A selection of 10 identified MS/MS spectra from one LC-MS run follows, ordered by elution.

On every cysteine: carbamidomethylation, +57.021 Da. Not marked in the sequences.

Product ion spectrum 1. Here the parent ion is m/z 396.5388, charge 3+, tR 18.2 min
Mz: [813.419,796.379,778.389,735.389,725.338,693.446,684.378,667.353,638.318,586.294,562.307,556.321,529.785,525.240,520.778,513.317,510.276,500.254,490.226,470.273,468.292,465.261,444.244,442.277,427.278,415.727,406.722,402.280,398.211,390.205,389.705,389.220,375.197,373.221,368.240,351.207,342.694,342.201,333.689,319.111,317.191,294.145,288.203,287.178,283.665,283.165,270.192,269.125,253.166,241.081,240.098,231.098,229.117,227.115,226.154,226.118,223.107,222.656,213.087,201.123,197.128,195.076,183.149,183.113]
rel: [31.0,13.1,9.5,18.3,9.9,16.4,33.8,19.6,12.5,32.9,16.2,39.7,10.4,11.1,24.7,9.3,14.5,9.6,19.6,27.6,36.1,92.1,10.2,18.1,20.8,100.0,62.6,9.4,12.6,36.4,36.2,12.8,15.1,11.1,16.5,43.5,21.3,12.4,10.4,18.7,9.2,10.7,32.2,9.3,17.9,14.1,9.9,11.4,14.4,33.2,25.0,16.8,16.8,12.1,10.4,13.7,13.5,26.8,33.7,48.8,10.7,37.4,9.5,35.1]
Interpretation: EEVEQERLR 99%
Molecular formula: C48H82N16O19 | Precursor error: +0.3 ppm | Source protein: Uncharacterized protein (LMXM_09_1110, E9AMW2) | Observed mass: 1186.595 Da
Peaks accounted for: 201.123 = internal EV-CO | 222.656 = y_3^2 | 229.117 = internal EV | 231.098 = a_2 | 241.081 = b_2-H2O | 270.192 = y_2-H2O | 287.178 = y_4^2 | 288.203 = y_2 | 342.201 = y_5-H2O^2 | 342.694 = y_5-NH3^2 | 351.207 = y_5^2 | 406.722 = y_6-H2O^2 | 415.727 = y_6^2 | 427.278 = y_3-NH3 | 465.261 = y_7^2 | 520.778 = y_8-H2O^2 | 529.785 = y_8^2 | 556.321 = y_4-NH3 | 684.378 = y_5-NH3 | 813.419 = y_6-NH3

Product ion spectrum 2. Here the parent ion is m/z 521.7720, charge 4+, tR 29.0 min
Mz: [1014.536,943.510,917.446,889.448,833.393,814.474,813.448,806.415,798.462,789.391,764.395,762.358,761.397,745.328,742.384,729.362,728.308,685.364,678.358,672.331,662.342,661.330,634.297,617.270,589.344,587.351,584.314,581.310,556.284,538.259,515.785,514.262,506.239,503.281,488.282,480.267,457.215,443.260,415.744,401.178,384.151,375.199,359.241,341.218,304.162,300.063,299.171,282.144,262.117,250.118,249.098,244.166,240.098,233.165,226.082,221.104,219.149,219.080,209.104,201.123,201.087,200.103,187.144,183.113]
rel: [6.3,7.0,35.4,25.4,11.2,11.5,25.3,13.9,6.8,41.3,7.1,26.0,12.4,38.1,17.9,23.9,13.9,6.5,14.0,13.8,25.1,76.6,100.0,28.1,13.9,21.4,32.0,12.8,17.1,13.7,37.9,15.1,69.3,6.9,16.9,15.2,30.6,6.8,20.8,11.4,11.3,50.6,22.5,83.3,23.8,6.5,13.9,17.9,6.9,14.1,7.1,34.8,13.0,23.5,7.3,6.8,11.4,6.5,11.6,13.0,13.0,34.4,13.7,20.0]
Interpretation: FLREDQQHAESRVEALR 99%
Molecular formula: C88H142N30O29 | Precursor error: +1.4 ppm | Source protein: Cilia- and flagella-associated protein 58 central coiled coil domain-containing protein (LMXM_03_0320, E9AJR6) | Observed mass: 2083.059 Da
Peaks accounted for: 233.165 = a_2 | 359.241 = y_3 | 401.178 = internal RED | 415.744 = y_7^2 | 480.267 = y_8^2 | 488.282 = y_4 | 514.262 = internal LRED | 515.785 = y_9^2 | 584.314 = y_10^2 | 587.351 = y_5 | 661.330 = b_5 | 761.397 = a_6 | 789.391 = b_6 | 889.448 = a_7 | 917.446 = b_7

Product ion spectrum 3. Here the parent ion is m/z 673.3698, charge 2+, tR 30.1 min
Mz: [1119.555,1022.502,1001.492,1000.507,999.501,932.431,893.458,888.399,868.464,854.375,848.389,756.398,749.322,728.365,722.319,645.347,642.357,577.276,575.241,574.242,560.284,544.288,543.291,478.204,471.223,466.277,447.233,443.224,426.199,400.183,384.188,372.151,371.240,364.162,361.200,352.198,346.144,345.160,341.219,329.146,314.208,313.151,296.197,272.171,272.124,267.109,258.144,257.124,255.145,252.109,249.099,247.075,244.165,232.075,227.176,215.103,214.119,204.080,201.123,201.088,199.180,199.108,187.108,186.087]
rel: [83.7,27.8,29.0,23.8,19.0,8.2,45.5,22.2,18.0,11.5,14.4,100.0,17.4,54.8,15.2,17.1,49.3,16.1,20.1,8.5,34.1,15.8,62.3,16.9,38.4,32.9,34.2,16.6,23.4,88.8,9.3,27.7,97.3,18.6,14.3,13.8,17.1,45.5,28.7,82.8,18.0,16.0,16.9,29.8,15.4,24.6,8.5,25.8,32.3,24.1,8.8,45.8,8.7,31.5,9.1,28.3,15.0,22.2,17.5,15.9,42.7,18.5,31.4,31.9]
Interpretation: LLPEHNVGDVPR 90%
Molecular formula: C59H96N18O18 | Precursor error: +7.5 ppm | Source protein: Nucleolar protein 56 (LMXM_10_0210, E9AN29) | Observed mass: 1344.725 Da
Peaks accounted for: 199.180 = a_2 | 227.176 = b_2 | 255.145 = y_2-NH3 | 272.124 = internal VGD | 272.171 = y_2 | 364.162 = internal PEH | 371.240 = y_3 | 447.233 = y_8^2 | 478.204 = internal PEHN | 543.291 = y_5 | 560.284 = y_10^2 | 577.276 = internal PEHNV | 642.357 = y_6 | 756.398 = y_7 | 893.458 = y_8 | 1022.502 = y_9 | 1119.555 = y_10

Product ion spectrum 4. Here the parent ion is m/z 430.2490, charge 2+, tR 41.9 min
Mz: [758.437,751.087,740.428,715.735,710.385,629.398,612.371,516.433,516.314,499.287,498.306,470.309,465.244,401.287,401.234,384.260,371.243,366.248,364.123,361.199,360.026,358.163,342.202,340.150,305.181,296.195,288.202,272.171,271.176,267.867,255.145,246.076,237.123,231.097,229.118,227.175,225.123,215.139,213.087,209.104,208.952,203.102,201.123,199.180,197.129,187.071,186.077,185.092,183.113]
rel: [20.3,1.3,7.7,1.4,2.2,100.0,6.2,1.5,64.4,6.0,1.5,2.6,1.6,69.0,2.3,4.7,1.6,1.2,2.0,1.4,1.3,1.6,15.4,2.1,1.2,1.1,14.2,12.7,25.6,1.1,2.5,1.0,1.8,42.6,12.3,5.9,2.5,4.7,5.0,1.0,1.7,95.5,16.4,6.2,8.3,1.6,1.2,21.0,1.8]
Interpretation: TELDIIR 99%
Molecular formula: C37H66N10O13 | Precursor error: +2.7 ppm | Source protein: Cilia- and flagella-associated protein 45 (LMXM_10_1150, E9ANC5) | Observed mass: 858.483 Da
Peaks accounted for: 199.180 = internal II-CO | 201.123 = internal LD-CO | 203.102 = a_2 | 213.087 = b_2-H2O | 227.175 = internal II | 229.118 = internal LD | 231.097 = b_2 | 271.176 = y_2-NH3 | 288.202 = y_2 | 340.150 = internal ELD-H2O | 342.202 = internal LDI | 358.163 = internal ELD | 384.260 = y_3-NH3 | 401.287 = y_3 | 498.306 = y_4-H2O | 499.287 = y_4-NH3 | 516.314 = y_4 | 612.371 = y_5-NH3 | 629.398 = y_5 | 740.428 = y_6-H2O | 758.437 = y_6

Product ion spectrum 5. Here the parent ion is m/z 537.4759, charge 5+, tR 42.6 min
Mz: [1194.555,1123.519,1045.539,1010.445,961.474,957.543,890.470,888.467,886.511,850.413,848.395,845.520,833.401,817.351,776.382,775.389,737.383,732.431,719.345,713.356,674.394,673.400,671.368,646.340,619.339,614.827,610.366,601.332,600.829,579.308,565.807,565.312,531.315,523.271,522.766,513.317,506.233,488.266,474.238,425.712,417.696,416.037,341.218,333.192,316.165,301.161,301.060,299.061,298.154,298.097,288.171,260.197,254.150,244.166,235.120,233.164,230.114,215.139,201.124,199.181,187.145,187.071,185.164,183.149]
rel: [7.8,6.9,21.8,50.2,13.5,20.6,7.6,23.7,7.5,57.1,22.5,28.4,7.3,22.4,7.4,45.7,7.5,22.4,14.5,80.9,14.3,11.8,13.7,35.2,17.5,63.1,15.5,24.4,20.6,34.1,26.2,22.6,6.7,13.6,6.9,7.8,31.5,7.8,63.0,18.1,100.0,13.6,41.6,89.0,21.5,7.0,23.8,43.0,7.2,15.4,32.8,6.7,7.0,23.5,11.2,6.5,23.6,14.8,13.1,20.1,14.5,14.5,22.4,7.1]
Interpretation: RAYDRGDLPIAICHGSRPTVDWK 90%
Molecular formula: C117H183N37O34S | Precursor error: -0.7 ppm | Source protein: Uncharacterized protein (LMXM_25_2200, E9AXV4) | Observed mass: 2682.343 Da
Peaks accounted for: 301.161 = internal GSR | 316.165 = y_2-NH3 | 333.192 = y_2 | 417.696 = b_7^2 | 474.238 = b_8^2 | 506.233 = b_4 | 522.766 = b_9^2 | 523.271 = y_9^2 | 579.308 = b_10^2 | 614.827 = b_11^2 | 671.368 = b_12^2 | 817.351 = b_7-NH3 | 961.474 = b_17-NH3^2 | 1045.539 = y_9

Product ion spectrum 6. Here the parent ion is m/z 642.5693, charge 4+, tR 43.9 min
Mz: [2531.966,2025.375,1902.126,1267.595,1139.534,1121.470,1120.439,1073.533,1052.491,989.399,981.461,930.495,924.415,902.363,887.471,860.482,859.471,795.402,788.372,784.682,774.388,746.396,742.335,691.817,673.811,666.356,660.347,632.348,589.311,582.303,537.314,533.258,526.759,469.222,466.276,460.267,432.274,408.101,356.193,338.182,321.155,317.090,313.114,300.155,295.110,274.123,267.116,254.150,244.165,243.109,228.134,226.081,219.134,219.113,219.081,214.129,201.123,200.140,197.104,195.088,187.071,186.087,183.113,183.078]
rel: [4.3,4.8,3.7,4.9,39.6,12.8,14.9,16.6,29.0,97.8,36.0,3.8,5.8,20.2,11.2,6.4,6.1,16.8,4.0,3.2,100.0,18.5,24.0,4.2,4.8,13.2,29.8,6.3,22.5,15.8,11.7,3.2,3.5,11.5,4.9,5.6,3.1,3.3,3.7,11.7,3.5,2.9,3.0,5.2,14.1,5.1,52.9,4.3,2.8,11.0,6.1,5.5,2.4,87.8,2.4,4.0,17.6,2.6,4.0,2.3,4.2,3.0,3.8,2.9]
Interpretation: GRVFEANLADLNQSAGEEEAYRK 99%
Molecular formula: C109H171N33O39 | Precursor error: +2.7 ppm | Source protein: Small ribosomal subunit protein eS1 (LmxM_34_0400a_1, E8NHI0) | Observed mass: 2566.248 Da
Peaks accounted for: 197.104 = b_2-NH3 | 214.129 = b_2 | 300.155 = internal LAD | 356.193 = internal LNQ | 432.274 = a_4 | 460.267 = b_4 | 466.276 = y_3 | 526.759 = y_9^2 | 537.314 = y_4 | 589.311 = b_5 | 632.348 = a_6 | 660.347 = b_6 | 666.356 = y_5 | 746.396 = a_7 | 774.388 = b_7 | 795.402 = y_6 | 887.471 = b_8 | 981.461 = y_8 | 1052.491 = y_9 | 1073.533 = b_10 | 1139.534 = y_10 | 1267.595 = y_11
Probable second peptide in the scan: YMSCCLMYR, 2+, precursor 642.26. Ions: 295.110 = b_2 | 338.182 = y_2 | 469.222 = y_3 | 582.303 = y_4 | 742.335 = y_5 | 902.363 = y_6 | 989.399 = y_7 | 1120.439 = y_8

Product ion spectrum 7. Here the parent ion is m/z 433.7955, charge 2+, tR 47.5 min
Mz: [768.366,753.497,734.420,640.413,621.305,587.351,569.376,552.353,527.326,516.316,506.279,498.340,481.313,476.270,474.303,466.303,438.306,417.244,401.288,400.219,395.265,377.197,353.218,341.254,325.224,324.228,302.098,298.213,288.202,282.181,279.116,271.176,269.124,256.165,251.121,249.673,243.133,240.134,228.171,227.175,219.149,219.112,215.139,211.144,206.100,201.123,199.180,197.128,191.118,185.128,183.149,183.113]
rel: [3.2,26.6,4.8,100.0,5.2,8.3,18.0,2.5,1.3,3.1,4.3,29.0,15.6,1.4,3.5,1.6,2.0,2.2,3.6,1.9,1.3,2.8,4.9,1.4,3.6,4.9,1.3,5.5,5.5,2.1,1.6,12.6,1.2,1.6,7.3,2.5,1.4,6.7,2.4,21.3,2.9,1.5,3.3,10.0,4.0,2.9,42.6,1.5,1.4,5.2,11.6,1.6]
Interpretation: ILAAPIIR 99%
Molecular formula: C41H75N11O9 | Precursor error: +1.8 ppm | Source protein: sphinganine-1-phosphate aldolase (LMXM_29_2350, E9B108) | Observed mass: 865.576 Da
Peaks accounted for: 183.149 = internal PI-CO | 185.128 = internal LA | 199.180 = a_2 | 211.144 = internal PI | 227.175 = b_2 | 240.134 = internal AAP | 249.673 = y_4^2 | 256.165 = internal LAA | 271.176 = y_2-NH3 | 282.181 = internal API | 288.202 = y_2 | 298.213 = b_3 | 324.228 = internal PII | 353.218 = internal LAAP | 395.265 = internal APII | 401.288 = y_3 | 438.306 = a_5 | 466.303 = b_5 | 481.313 = y_4-NH3 | 498.340 = y_4 | 552.353 = y_5-NH3 | 569.376 = y_5 | 640.413 = y_6 | 753.497 = y_7

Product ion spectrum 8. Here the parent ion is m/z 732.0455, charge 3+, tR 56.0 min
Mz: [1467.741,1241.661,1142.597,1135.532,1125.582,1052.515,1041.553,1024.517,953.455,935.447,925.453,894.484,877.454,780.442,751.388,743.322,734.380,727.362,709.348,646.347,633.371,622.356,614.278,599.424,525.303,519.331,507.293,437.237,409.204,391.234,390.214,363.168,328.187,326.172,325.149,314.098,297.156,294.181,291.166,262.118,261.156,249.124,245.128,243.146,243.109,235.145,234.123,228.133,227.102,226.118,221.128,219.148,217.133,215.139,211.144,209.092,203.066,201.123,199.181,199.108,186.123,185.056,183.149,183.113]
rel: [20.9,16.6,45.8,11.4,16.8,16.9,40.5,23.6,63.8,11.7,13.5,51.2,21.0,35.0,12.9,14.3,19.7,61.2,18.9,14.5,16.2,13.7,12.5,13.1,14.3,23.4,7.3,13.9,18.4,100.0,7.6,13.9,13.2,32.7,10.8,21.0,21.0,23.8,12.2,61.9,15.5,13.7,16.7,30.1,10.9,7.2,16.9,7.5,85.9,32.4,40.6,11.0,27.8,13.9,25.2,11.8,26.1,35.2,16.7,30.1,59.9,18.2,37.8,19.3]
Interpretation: DSEGKPLPEVTFNFNKPFK 99%
Molecular formula: C102H152N24O30 | Precursor error: +1.8 ppm | Source protein: Lysine--tRNA ligase (LMXM_15_0230, E9AQ24) | Observed mass: 2193.115 Da
Peaks accounted for: 183.113 = internal VT-H2O | 183.149 = internal PL-CO | 185.056 = b_2-H2O | 186.123 = internal GK | 199.108 = internal PE-CO | 201.123 = internal VT | 203.066 = b_2 | 209.092 = internal PE-H2O | 211.144 = internal PL | 217.133 = internal PF-CO | 221.128 = internal TF-CO | 227.102 = internal PE | 234.123 = internal FN-CO | 243.146 = internal NK | 245.128 = internal PF | 249.124 = internal TF | 262.118 = internal FN | 294.181 = y_2 | 314.098 = b_3-H2O | 326.172 = internal PEV | 363.168 = internal TFN | 390.214 = internal FNK | 391.234 = y_3 | 437.237 = internal PLPE | 519.331 = y_4 | 614.278 = b_6 | 633.371 = y_5 | 709.348 = b_7-H2O | 727.362 = b_7 | 734.380 = y_12^2 | 780.442 = y_6 | 877.454 = y_7-NH3 | 894.484 = y_7 | 935.447 = b_9-H2O | 953.455 = b_9 | 1024.517 = b_18^2 | 1041.553 = y_8 | 1052.515 = b_10 | 1125.582 = y_9-NH3 | 1142.597 = y_9 | 1241.661 = y_10

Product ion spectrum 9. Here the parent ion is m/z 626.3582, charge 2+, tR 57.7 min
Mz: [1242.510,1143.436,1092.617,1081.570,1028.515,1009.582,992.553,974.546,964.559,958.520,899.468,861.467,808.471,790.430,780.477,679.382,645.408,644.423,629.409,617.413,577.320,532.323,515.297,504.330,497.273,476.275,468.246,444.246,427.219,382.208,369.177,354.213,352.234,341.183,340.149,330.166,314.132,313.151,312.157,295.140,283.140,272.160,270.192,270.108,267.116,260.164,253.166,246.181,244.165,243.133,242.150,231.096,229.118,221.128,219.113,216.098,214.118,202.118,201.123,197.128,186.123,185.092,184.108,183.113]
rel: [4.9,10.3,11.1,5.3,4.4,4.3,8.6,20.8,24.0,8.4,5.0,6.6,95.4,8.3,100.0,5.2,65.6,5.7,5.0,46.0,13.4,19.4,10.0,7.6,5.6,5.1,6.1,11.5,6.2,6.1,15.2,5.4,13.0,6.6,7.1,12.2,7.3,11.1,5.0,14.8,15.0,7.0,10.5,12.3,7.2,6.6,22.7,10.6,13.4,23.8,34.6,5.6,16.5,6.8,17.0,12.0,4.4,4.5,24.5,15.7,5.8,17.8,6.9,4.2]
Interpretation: IRVYLYPSQI 99%
Molecular formula: C60H94N14O15 | Precursor error: -0.4 ppm | Observed mass: 1250.702 Da
Peaks accounted for: 242.150 = y_2-H2O | 243.133 = y_2-NH3 | 253.166 = b_2-NH3 | 270.192 = b_2 | 295.140 = internal PSQ-H2O | 313.151 = internal PSQ | 330.166 = y_3-NH3 | 352.234 = b_3-NH3 | 427.219 = y_4-NH3 | 444.246 = y_4 | 504.330 = a_4 | 515.297 = b_4-NH3 | 532.323 = b_4 | 617.413 = a_5 | 645.408 = b_5 | 780.477 = a_6 | 808.471 = b_6 | 964.559 = a_8 | 974.546 = b_8-H2O | 992.553 = b_8
Probable second peptide in the scan: VETGIMKPGDVVTFAPANVTTEVK, 4+, precursor 626.58. Ions: 229.118 = b_2 | 246.181 = y_2 | 476.275 = y_4 | 577.320 = y_5 | 790.430 = y_7 | 861.467 = y_8 | 958.520 = y_9 | 1028.515 = b_10

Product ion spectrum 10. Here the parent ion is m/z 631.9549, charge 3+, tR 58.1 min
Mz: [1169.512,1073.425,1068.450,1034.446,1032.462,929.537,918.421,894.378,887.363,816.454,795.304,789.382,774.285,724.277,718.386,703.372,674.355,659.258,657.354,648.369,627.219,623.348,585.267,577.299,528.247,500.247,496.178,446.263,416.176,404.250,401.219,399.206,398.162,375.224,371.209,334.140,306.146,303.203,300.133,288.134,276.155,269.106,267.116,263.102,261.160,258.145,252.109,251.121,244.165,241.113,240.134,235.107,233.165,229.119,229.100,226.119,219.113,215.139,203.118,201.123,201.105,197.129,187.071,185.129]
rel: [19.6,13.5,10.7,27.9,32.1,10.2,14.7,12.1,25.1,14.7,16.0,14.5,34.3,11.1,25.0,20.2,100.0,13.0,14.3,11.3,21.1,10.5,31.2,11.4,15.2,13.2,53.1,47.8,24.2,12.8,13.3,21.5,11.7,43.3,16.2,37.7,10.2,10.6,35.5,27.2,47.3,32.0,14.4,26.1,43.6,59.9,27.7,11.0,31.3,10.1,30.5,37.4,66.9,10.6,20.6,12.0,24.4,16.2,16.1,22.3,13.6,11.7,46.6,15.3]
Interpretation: ADFLFMHNEDPMAVEK 99%
Molecular formula: C84H124N20O26S2 | Precursor error: -0.4 ppm | Source protein: Transaldolase (LMXM_16_0760, E9AQN5) | Observed mass: 1892.843 Da
Peaks accounted for: 187.071 = b_2 | 258.145 = y_2-H2O | 276.155 = y_2 | 306.146 = a_3 | 334.140 = b_3 | 375.224 = y_3 | 399.206 = internal PMAV | 416.176 = internal FMH | 446.263 = y_4 | 496.178 = internal HNED | 528.247 = internal PMAVE | 577.299 = y_5 | 585.267 = y_10^2 | 674.355 = y_6 | 789.382 = y_7 | 918.421 = y_8 | 1032.462 = y_9

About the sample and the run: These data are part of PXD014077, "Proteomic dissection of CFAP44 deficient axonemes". Source organism: Leishmania mexicana MHOM/GT/2001/U1103. The sample: strain: MHOM/GT/2001/U1103 Cas9 T7; material: flagellar skeletons (axonemes) of promastigotes; genotype: parental (Cas9 T7); extract: detergent- and salt-insoluble flagellar skeleton fraction. Proteins were subjected to digestion with trypsin. Which instrument and fragmentation? Q Exactive and HCD.